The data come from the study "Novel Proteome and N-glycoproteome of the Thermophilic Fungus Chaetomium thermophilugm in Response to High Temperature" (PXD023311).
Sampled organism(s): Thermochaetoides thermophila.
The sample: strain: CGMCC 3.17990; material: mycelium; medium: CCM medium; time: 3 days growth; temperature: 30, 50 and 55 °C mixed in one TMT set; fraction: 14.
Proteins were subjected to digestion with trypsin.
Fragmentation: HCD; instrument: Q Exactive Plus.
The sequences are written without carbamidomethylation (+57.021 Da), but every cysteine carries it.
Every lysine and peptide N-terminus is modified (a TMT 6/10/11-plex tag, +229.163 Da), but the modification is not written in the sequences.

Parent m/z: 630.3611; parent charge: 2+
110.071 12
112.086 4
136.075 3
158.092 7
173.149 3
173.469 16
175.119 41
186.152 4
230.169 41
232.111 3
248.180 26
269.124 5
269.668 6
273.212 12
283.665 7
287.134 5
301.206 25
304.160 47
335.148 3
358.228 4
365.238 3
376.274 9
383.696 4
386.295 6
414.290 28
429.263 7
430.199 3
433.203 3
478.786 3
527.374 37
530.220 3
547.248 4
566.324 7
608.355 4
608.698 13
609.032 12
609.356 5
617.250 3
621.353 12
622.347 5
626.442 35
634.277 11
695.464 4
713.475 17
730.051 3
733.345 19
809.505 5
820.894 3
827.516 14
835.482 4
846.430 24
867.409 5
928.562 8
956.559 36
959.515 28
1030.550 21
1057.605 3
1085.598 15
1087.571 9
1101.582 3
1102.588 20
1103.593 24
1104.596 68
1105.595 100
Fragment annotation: Imm-R-17 (112.086); y1-17 (158.092); y1 (175.119); tag ion (230.169); a1 (273.212); y2-17 (287.134); b1 (301.206); y2 (304.160); a2 (386.295); b2 (414.290); y3 (433.203); b3 (527.374); y4-17 (530.220); y4 (547.248); y5-17 (617.250); prec-18^2 (621.353); b4 (626.442); y5 (634.277); b5-18 (695.464); b5 (713.475); y6 (733.345); b6-18 (809.505); b6 (827.516); y7 (846.430); a7 (928.562); b7 (956.559); y8 (959.515); a8 (1057.605); b8 (1085.598)
First choice: ALLVSNEER
Match probability: 99%
Mods: only the fixed ones
Share of listed intensity explained: 54%
Backbone bonds with an ion: 8 of 8
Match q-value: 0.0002
Neutral mass: 1258.708 Da
Order not fixed by the main ion series: none